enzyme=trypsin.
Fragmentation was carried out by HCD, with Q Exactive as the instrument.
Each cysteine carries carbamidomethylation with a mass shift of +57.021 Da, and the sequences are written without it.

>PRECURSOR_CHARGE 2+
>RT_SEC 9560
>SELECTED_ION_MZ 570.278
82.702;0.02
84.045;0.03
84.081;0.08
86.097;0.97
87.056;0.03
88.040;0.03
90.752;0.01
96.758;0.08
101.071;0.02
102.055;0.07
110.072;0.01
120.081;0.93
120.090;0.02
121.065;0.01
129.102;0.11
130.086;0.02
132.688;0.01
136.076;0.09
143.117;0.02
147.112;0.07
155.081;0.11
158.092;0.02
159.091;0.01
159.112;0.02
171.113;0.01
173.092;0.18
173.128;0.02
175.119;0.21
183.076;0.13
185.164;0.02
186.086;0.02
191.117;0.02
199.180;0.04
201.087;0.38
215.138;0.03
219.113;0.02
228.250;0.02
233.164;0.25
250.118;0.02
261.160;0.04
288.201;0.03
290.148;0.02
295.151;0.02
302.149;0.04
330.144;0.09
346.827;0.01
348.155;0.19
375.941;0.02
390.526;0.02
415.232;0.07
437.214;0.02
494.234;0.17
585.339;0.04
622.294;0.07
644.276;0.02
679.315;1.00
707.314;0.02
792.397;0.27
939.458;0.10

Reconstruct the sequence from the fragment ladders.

Precursor m/z = 570.278, charge = 2+, neutral mass = 1138.541 Da.

The y series goes from the C-terminus, and its starting value is water plus a proton (19.018):
y1 175.119: +156.101 = R
y2 290.148: +115.029 = D
y3 437.214: +147.066 = F
y4 494.234: +57.020 = G
y5 622.294: +128.060 = Q
y6 679.315: +57.021 = G
y7 792.397: +113.082 = L/I
y8 939.458: +147.061 = F
What is left from the last y ion to MH+: 200.09 = a gap (could be A + E, in either order)

Here is the b series, read from the N-terminus and starting from a proton (1.007):
b2 201.087: +200.080 = a gap (could be A + E, in either order)
b3 348.155: +147.068 = F

From these steps alone: <200.080>FLGQGFDR. L = Leu or Ile.

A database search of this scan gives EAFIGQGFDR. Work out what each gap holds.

- EA: calculated 200.080, observed 200.080
Whole peptide: calculated 1138.541 Da, measured 1138.541.

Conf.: 99%
Assignments:
- 84.045: imm. E-H2O
- 86.097: imm. L/I
- 88.040: imm. D
- 101.071: imm. Q
- 102.055: a1
- 120.081: imm. F
- 143.117: int(IG-CO)
- 158.092: y1-NH3
- 171.113: int(IG)
- 173.092: a2
- 175.119: y1
- 183.076: b2-H2O
- 186.086: int(GQ)
- 191.117: int(AF-CO)
- 201.087: b2
- 219.113: int(AF)
- 233.164: int(FI-CO)
- 261.160: int(FI)
- 290.148: y2
- 330.144: b3-H2O
- 348.155: b3
- 437.214: y3
- 494.234: y4
- 622.294: y5
- 679.315: y6
- 792.397: y7
- 939.458: y8